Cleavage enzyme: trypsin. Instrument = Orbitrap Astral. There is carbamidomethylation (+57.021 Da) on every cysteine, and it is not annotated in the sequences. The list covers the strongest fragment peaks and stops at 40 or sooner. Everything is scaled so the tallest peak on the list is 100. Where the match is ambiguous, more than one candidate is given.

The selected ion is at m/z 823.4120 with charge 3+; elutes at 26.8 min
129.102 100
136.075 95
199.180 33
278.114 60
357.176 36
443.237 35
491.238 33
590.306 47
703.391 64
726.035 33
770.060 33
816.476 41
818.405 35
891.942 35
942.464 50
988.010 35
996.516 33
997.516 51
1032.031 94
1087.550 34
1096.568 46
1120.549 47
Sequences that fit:
  YNQAGEDKEQVFDKLIVCVGR (90%)
Chemical formula: C107H170N30O35S; Precursor error: -1.0 ppm; Intensity explained: 50%; Cleavages seen: 7 of 20; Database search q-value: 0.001; Residues the ladder does not order: Y1-N2, G5-K14, C18-R21
Fragment assignments:
136.075 → imm. Y
278.114 → b2
357.176 → internal-EQV
491.238 → y4
590.306 → y5
703.391 → y6
816.476 → y7
996.516 → y17++
1032.031 → y18++
1087.550 → y19-NH3++